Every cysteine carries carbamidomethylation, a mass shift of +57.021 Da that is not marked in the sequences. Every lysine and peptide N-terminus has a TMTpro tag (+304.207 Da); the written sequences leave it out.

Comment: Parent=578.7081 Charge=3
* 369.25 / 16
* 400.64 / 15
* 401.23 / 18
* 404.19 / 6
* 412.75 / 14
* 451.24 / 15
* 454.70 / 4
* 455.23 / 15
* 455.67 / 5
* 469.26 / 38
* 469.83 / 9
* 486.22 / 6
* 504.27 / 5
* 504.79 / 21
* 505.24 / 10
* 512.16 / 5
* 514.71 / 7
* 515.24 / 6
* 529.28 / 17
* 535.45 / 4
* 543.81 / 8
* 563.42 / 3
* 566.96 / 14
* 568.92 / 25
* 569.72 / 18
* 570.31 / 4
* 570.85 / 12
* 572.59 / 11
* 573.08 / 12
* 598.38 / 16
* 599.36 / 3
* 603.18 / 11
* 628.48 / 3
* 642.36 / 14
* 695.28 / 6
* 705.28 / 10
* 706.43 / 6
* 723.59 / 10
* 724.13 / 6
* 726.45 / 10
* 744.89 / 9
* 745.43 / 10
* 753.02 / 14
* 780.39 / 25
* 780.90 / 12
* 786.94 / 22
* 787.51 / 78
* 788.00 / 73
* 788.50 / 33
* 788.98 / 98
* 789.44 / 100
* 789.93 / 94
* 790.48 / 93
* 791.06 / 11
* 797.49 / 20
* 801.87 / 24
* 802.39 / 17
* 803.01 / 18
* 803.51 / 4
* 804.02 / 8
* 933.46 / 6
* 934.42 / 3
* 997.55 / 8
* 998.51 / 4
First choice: KSIAQFK - very high, 99%
PTMs: only the fixed ones
Calculated mass: 1733.1021 Da
Cleavages seen: 6 of 6
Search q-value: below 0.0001
Source protein: Large ribosomal subunit protein uL5 (rplE, A0ABY3WDW5)
Location: 77-83
Species: Streptomyces formicae
Identified fragments:
* 369.25 / 16 (b1++)
* 400.64 / 15 (unknown)
* 401.23 / 18 (unknown)
* 404.19 / 6 (unknown)
* 412.75 / 14 (b2++)
* 451.24 / 15 (y1)
* 454.70 / 4 (unknown)
* 455.23 / 15 (unknown)
* 455.67 / 5 (unknown)
* 469.26 / 38 (b3++)
* 469.83 / 9 (unknown)
* 486.22 / 6 (unknown)
* 504.27 / 5 (unknown)
* 504.79 / 21 (b4++)
* 505.24 / 10 (unknown)
* 512.16 / 5 (unknown)
* 514.71 / 7 (unknown)
* 515.24 / 6 (unknown)
* 529.28 / 17 (unknown)
* 535.45 / 4 (unknown)
* 543.81 / 8 (unknown)
* 563.42 / 3 (unknown)
* 566.96 / 14 (unknown)
* 568.92 / 25 (b5++)
* 569.72 / 18 (unknown)
* 570.31 / 4 (unknown)
* 570.85 / 12 (unknown)
* 572.59 / 11 (unknown)
* 573.08 / 12 (p-H2O+++)
* 598.38 / 16 (y2)
* 599.36 / 3 (y2 13C)
* 603.18 / 11 (unknown)
* 628.48 / 3 (unknown)
* 642.36 / 14 (b6++)
* 695.28 / 6 (unknown)
* 705.28 / 10 (unknown)
* 706.43 / 6 (unknown)
* 723.59 / 10 (unknown)
* 724.13 / 6 (unknown)
* 726.45 / 10 (y3)
* 744.89 / 9 (unknown)
* 745.43 / 10 (unknown)
* 753.02 / 14 (unknown)
* 780.39 / 25 (unknown)
* 780.90 / 12 (unknown)
* 786.94 / 22 (unknown)
* 787.51 / 78 (unknown)
* 788.00 / 73 (unknown)
* 788.50 / 33 (unknown)
* 788.98 / 98 (unknown)
* 789.44 / 100 (unknown)
* 789.93 / 94 (unknown)
* 790.48 / 93 (unknown)
* 791.06 / 11 (unknown)
* 797.49 / 20 (y4)
* 801.87 / 24 (unknown)
* 802.39 / 17 (unknown)
* 803.01 / 18 (unknown)
* 803.51 / 4 (unknown)
* 804.02 / 8 (unknown)
* 933.46 / 6 (unknown)
* 934.42 / 3 (unknown)
* 997.55 / 8 (y6)
* 998.51 / 4 (y6 13C)

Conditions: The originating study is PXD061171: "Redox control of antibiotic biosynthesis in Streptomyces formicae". Organism(s): Streptomyces formicae. Digestion protease: trypsin. How were the spectra acquired? On Orbitrap Eclipse, using CID. Fragments were measured at unit resolution, so match them within 0.5 m/z.